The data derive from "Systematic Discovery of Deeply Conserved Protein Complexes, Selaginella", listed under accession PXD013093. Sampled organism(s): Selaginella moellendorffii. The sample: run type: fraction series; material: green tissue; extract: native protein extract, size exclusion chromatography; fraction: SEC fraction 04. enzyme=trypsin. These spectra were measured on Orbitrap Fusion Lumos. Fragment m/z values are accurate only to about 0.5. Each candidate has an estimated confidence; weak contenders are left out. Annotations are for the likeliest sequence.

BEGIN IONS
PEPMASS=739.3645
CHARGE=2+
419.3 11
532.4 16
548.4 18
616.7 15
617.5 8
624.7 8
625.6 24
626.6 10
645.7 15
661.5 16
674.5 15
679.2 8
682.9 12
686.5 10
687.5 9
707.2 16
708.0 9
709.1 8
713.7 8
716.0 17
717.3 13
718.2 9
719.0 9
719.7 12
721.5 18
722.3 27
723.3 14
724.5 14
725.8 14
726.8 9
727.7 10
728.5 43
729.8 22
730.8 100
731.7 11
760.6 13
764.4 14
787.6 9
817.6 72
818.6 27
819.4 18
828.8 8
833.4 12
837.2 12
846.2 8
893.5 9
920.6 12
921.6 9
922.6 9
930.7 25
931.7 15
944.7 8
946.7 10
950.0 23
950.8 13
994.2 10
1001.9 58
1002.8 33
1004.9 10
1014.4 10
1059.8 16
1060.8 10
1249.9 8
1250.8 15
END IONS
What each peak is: 419.3 [y3 +DER] | 532.4 [y4 +L] | 645.7 [y5 +L] | 760.6 [y6 +D] | 817.6 [y7 +G] | 930.7 [y8 +L] | 1249.9 [y10 +TW(+31.99)] | 625.6 [y10^2] | 548.4 [b4] | 661.5 [b5 +L] | 833.4 [b7 +GD] | 946.7 [b8 +L] | 1059.8 [b9 +L] | 730.8 [precursor-H2O^2] | 818.6 [y7 13C] | 931.7 [y8 13C] | 1060.8 [b9 13C]
Best candidate: IDTW(+31.99)LGDLLDER - 0.85
Mods: dioxidation on W4
Calculated monoisotopic mass: 1476.7096 Da
Error: +3.3 ppm
Matched intensity: 38%
Bonds covered: 7 of 11
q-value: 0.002
Precursor neutral mass: 1476.714 Da